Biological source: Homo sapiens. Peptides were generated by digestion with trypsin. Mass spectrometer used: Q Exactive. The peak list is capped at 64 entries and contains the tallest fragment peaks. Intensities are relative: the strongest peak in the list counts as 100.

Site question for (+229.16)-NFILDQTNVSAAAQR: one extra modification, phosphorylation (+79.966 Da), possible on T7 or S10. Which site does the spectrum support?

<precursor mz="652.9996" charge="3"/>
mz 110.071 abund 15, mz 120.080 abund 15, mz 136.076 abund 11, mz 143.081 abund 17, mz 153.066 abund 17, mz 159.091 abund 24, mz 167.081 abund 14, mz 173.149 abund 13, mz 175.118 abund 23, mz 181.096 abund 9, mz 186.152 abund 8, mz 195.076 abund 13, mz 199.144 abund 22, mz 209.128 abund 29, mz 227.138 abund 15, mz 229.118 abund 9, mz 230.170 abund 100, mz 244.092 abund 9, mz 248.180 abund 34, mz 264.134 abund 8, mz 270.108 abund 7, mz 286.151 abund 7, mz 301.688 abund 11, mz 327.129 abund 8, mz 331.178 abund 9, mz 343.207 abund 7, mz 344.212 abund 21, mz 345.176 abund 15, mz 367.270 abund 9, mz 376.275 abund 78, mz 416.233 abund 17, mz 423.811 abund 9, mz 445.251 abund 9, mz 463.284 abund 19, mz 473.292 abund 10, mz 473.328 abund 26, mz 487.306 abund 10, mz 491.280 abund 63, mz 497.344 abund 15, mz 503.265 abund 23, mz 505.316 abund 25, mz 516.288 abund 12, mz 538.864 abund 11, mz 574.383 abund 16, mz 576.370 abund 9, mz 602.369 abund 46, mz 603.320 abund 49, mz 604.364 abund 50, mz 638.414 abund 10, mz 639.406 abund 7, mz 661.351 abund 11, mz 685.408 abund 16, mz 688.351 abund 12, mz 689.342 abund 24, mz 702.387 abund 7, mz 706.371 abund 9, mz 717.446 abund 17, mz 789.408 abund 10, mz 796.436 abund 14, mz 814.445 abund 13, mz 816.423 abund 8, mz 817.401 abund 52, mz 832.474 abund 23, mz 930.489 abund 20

The observation of y6 at 603.320, y7 at 702.387 and y8 at 816.423 is consistent with T7 and inconsistent with S10. Site = T7; peptide = (+229.16)-NFILDQT(+79.97)NVSAAAQR.

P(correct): 90%
Identified fragments: tag ion at 230.17 | b2 at 491.28 | b3 at 604.36 | y6 at 603.32 | b5 at 832.47 | y1 at 175.12 | b1 at 344.21 | a2 at 463.28 | b4 at 717.45 | immonium F at 120.08 | y5 at 516.29 | a3 at 576.37 | y4 at 445.25 | y8 at 816.42 | y7 at 702.39 | y2-17 at 286.15